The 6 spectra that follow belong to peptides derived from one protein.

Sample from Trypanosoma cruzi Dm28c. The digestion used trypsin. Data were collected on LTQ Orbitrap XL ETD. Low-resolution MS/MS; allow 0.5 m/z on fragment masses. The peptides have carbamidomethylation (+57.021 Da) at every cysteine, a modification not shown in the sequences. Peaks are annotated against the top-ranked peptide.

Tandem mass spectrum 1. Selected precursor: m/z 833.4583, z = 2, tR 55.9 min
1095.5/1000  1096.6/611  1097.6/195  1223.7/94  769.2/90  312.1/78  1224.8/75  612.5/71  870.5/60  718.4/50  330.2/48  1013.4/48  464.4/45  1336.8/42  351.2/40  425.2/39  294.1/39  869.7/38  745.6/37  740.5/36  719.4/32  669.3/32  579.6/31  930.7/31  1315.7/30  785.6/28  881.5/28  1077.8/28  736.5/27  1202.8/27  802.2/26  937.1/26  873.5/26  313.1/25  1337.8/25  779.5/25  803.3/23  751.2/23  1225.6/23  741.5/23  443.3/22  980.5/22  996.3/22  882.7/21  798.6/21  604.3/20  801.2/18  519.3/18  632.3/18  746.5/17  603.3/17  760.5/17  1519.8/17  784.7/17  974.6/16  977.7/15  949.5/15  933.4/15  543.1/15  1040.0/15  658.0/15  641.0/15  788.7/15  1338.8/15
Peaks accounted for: 294.1 [y2]; 312.1 [b3-H2O]; 330.2 [b3]; 351.2 [y3]; 425.2 [b4-H2O]; 443.3 [b4]; 464.4 [y4]; 612.5 [y10²⁺]; 718.4 [y12²⁺]; 740.5 [y6]; 741.5 [y6 M+1]; 769.2 [y13²⁺]; 779.5 [b7-H2O]; 980.5 [y8-H2O]; 1095.5 [y9]; 1096.6 [y9 M+1]; 1202.8 [b10]; 1223.7 [y10]; 1224.8 [y10 M+1]; 1315.7 [b11]; 1336.8 [y11]; 1337.8 [y11 M+1]
Matches:
1) ETVLKPEEYIIGFK (confidence 99%)

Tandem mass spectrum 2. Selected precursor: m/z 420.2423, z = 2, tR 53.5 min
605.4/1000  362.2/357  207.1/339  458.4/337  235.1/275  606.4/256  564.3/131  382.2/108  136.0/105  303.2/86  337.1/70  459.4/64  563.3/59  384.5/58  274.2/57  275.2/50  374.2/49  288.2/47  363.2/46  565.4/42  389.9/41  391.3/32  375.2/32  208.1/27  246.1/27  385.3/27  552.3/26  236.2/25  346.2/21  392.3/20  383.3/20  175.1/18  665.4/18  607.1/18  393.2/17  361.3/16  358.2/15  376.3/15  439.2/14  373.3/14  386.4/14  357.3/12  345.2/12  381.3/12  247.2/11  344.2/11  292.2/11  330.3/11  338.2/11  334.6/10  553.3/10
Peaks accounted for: 136.0 [immonium Y]; 207.1 [a2]; 235.1 [b2]; 288.2 [y2]; 303.2 [y5²⁺]; 382.2 [b3]; 458.4 [y4]; 459.4 [y4 M+1]; 552.3 [b5]; 553.3 [b5 M+1]; 605.4 [y5]; 606.4 [y5 M+1]
Matches:
1) AYFGLLR (confidence 99%)

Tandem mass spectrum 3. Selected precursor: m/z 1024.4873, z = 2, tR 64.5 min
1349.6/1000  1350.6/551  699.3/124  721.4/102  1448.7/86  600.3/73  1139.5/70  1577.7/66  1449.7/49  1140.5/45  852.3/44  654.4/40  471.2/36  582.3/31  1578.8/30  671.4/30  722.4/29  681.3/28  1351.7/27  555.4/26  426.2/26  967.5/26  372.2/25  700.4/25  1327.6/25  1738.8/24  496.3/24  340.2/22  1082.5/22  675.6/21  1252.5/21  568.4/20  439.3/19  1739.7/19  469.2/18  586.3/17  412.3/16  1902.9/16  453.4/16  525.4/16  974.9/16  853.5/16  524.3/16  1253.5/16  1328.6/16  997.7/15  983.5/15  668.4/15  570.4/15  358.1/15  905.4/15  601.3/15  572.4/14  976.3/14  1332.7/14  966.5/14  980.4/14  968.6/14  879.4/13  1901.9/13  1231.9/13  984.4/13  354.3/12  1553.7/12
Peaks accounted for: 372.2 [b3]; 471.2 [b4]; 496.3 [y3]; 582.3 [b5-H2O]; 600.3 [b5]; 601.3 [b5 M+1]; 671.4 [a6]; 675.6 [y11²⁺]; 681.3 [b6-H2O]; 699.3 [b6]; 700.4 [b6 M+1]; 721.4 [y5]; 722.4 [y5 M+1]; 852.3 [y6]; 853.5 [y6 M+1]; 966.5 [b9]; 967.5 [y7]; 968.6 [y7 M+1]; 1082.5 [y8]; 1139.5 [y9]; 1140.5 [y9 M+1]; 1252.5 [y10]; 1253.5 [y10 M+1]; 1327.6 [b12]; 1328.6 [b12 M+1]; 1349.6 [y11]; 1350.6 [y11 M+1]; 1448.7 [y12]; 1449.7 [y12 M+1]; 1577.7 [y13]; 1578.8 [y13 M+1]; 1738.8 [b15]; 1739.7 [b15 M+1]; 1901.9 [b16]; 1902.9 [b16 M+1]
Matches:
1) LEEVEVPLGDDMPQWYK (confidence 99%)

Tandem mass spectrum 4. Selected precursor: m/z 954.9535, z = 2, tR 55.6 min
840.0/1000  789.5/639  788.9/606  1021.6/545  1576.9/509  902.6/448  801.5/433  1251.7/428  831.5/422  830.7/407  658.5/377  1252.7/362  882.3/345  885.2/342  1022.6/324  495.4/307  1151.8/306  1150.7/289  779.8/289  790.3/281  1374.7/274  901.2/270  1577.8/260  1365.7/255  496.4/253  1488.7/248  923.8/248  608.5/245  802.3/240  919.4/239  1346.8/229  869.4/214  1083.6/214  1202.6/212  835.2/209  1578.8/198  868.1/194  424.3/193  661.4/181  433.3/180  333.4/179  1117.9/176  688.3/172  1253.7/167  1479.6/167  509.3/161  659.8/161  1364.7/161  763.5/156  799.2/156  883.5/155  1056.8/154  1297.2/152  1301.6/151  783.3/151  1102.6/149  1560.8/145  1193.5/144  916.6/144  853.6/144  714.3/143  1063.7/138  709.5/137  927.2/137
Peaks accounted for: 424.3 [y3]; 495.4 [y4]; 608.5 [y5]; 658.5 [b6]; 788.9 [y14²⁺]; 1021.6 [y9]; 1022.6 [y9 M+1]; 1150.7 [y10]; 1251.7 [y11]; 1252.7 [y11 M+1]; 1301.6 [b12]; 1346.8 [y12-H2O]; 1364.7 [y12]; 1576.9 [y14]; 1577.8 [y14 M+1]
Matches:
1) ACTPDLTEGQDLLANYK (confidence 99%)

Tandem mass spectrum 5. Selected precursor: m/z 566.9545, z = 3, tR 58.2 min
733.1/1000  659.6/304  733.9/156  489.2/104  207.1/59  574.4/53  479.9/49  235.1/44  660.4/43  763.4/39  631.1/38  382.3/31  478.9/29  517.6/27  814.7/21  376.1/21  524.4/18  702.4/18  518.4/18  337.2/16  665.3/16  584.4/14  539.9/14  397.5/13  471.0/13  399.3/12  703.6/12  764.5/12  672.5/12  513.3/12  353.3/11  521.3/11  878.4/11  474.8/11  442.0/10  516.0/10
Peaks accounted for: 207.1 [a2]; 235.1 [b2]; 489.2 [y12³⁺]; 574.4 [y9²⁺]; 631.1 [y10²⁺]; 659.6 [y11²⁺]; 733.1 [y12²⁺]; 763.4 [y6]; 764.5 [y6 M+1]; 814.7 [y13²⁺]
Matches:
1) AYFGLLRDPFNEEK (confidence 99%)

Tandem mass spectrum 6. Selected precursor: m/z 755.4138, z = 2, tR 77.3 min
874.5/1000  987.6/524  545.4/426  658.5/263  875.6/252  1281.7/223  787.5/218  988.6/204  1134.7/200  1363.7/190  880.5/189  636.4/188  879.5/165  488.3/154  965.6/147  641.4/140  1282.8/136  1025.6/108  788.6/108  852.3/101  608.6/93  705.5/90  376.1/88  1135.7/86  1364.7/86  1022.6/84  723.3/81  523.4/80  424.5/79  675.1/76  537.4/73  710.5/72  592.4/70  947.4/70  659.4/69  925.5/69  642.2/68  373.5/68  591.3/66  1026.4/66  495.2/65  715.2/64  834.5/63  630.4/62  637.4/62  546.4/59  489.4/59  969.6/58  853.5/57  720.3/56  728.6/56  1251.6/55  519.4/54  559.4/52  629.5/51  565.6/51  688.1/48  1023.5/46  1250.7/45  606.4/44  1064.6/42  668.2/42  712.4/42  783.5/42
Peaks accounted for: 376.1 [b3]; 488.3 [y4]; 489.4 [y4 M+1]; 495.2 [a4]; 523.4 [b4]; 545.4 [y5]; 546.4 [y5 M+1]; 636.4 [b5]; 637.4 [b5 M+1]; 641.4 [y6-NH3 or y11²⁺]; 658.5 [y6]; 659.4 [y6 M+1]; 723.3 [b6]; 787.5 [y7]; 788.6 [y7 M+1]; 834.5 [b7-H2O]; 852.3 [b7]; 853.5 [b7 M+1]; 874.5 [y8]; 875.6 [y8 M+1]; 947.4 [b8-H2O]; 965.6 [b8]; 969.6 [y9-H2O]; 987.6 [y9]; 988.6 [y9 M+1]; 1022.6 [b9]; 1023.5 [b9 M+1]; 1134.7 [y10]; 1135.7 [y10 M+1]; 1250.7 [b11]; 1281.7 [y11]; 1282.8 [y11 M+1]; 1363.7 [b12]; 1364.7 [b12 M+1]
Matches:
1) VEFFLSEIGDLIK (confidence 99%)

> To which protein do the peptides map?
Thiol-dependent reductase 1 (TCDM_06784, V5DBY4).

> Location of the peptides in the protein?
LEEVEVPLGDDMPQWYK (29-45), VEFFLSEIGDLIK (95-107), AYFGLLR (108-114), AYFGLLRDPFNEEK (108-121), ETVLKPEEYIIGFK (199-212), ACTPDLTEGQDLLANYK (392-408).

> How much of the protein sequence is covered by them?
75 out of 445 residues (17%).